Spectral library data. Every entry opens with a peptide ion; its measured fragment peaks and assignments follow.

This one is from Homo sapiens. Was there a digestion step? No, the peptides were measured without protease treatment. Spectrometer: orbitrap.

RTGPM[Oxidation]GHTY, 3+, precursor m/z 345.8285
pic 74.06 intensité 8 = imm(T)
pic 110.07 intensité 20 = imm(H)
pic 112.09 intensité 5 = imm(R-NH3)
pic 136.08 intensité 37 = imm(Y)
pic 165.05 intensité 7
pic 167.09 intensité 5 = GH-CO internal
pic 178.06 intensité 13
pic 181.10 intensité 1
pic 182.08 intensité 14 = y1
pic 192.62 intensité 1
pic 195.09 intensité 18 = GH internal
pic 204.05 intensité 7
pic 206.62 intensité 1 = b4²⁺
pic 214.13 intensité 2
pic 217.83 intensité 5
pic 234.10 intensité 2
pic 239.11 intensité 3 = HT internal
pic 258.16 intensité 5 = b2
pic 265.12 intensité 1 = y2-H2O
pic 271.15 intensité 7
pic 278.13 intensité 6 = GHT-H2O internal
pic 283.13 intensité 4 = y2
pic 287.18 intensité 11 = a3
pic 296.14 intensité 7 = GHT internal
pic 297.17 intensité 3 = b3-H2O
pic 298.15 intensité 1 = b3-NH3
pic 302.02 intensité 2
pic 315.18 intensité 100 = b3
pic 331.18 intensité 5
pic 342.12 intensité 2 = M[Oxidation]GH internal
pic 379.17 intensité 1
pic 395.70 intensité 1
pic 402.18 intensité 5 = y3-H2O
pic 420.19 intensité 2 = y3
pic 425.16 intensité 1
pic 439.18 intensité 1 = PM[Oxidation]GH internal
pic 442.17 intensité 1
pic 459.20 intensité 8 = y4-H2O
pic 477.21 intensité 6 = y4
pic 495.27 intensité 1 = b5-CH4SO
pic 512.29 intensité 9
pic 542.23 intensité 6 = b5-NH3
pic 552.29 intensité 8 = b6-CH4SO
pic 560.25 intensité 4 = y5-CH4SO
pic 594.87 intensité 1
pic 606.24 intensité 3 = y5-H2O
pic 624.25 intensité 5 = y5
pic 885.34 intensité 4
pic 1035.47 intensité 17 = precursor
Match confidence: 99%

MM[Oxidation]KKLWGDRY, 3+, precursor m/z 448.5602
pic 104.05 intensité 79
pic 110.07 intensité 30
pic 129.10 intensité 79
pic 130.07 intensité 15
pic 136.08 intensité 51 = imm(Y)
pic 159.09 intensité 15 = imm(W)
pic 165.05 intensité 17
pic 167.08 intensité 5
pic 170.06 intensité 8
pic 175.12 intensité 4
pic 182.08 intensité 26 = y1
pic 187.09 intensité 14
pic 198.06 intensité 33
pic 204.05 intensité 3
pic 212.14 intensité 13
pic 215.09 intensité 20 = b2-CH4SO
pic 218.32 intensité 12
pic 231.12 intensité 27
pic 242.19 intensité 4 = KL internal
pic 251.15 intensité 12
pic 257.20 intensité 11 = KK internal
pic 276.14 intensité 8 = M[Oxidation]K internal
pic 279.08 intensité 5 = b2
pic 286.15 intensité 5
pic 295.17 intensité 7
pic 338.18 intensité 19 = y2
pic 340.14 intensité 10 = y5-NH3²⁺
pic 347.17 intensité 10
pic 361.03 intensité 5
pic 370.28 intensité 8 = KKL internal
pic 372.87 intensité 3
pic 379.24 intensité 4
pic 386.21 intensité 4
pic 427.23 intensité 5 = precursor-CH4SO³⁺
pic 432.22 intensité 11
pic 453.21 intensité 9 = y3
pic 453.32 intensité 7
pic 469.25 intensité 11 = y7²⁺
pic 472.23 intensité 5
pic 489.33 intensité 4
pic 507.34 intensité 7
pic 510.23 intensité 100 = y4
pic 515.27 intensité 12
pic 516.30 intensité 20
pic 523.27 intensité 5
pic 525.30 intensité 4
pic 533.31 intensité 15
pic 543.27 intensité 54
pic 560.32 intensité 6
pic 584.36 intensité 4 = b5-CH4SO
pic 606.81 intensité 16 = y9²⁺
pic 628.35 intensité 8
pic 646.33 intensité 3
pic 656.35 intensité 6
pic 688.42 intensité 10
pic 696.31 intensité 94 = y5
pic 774.42 intensité 3
pic 784.45 intensité 7
pic 801.48 intensité 14
pic 806.45 intensité 4
pic 809.40 intensité 80 = y6
pic 912.53 intensité 7
pic 937.50 intensité 36 = y7
pic 1148.63 intensité 32 = y9-CH4SO
Match confidence: 90%
Could also be: M[Oxidation]MKKLWGDRY 10%